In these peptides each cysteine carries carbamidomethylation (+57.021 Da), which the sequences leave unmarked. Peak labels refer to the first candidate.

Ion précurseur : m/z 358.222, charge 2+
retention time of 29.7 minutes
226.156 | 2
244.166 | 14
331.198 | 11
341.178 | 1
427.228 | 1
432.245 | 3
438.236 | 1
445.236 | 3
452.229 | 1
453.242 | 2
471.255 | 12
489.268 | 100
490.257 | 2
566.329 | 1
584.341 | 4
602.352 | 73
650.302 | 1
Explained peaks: y2-H2O+ (226.156), y2+ (244.166), y3+ (331.198), y4+ (432.245), y5-H2O+ (471.255), y5+ (489.268), y6-H2O+ (584.341), y6+ (602.352)
Suggested sequence: LLGTSPK (prob. 99%)
Mods: none | Chemical formula: C32H58N8O10 | Bond coverage: 5 of 6 | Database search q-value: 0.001 | From protein: Uncharacterized protein (A0A6M4B9T0) | Residues: 380-386 | Residues the ladder does not order: P6-K7

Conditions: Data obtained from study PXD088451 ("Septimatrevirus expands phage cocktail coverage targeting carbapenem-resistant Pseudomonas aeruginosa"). Proteins were subjected to digestion with trypsin. Source instrument: timsTOF HT.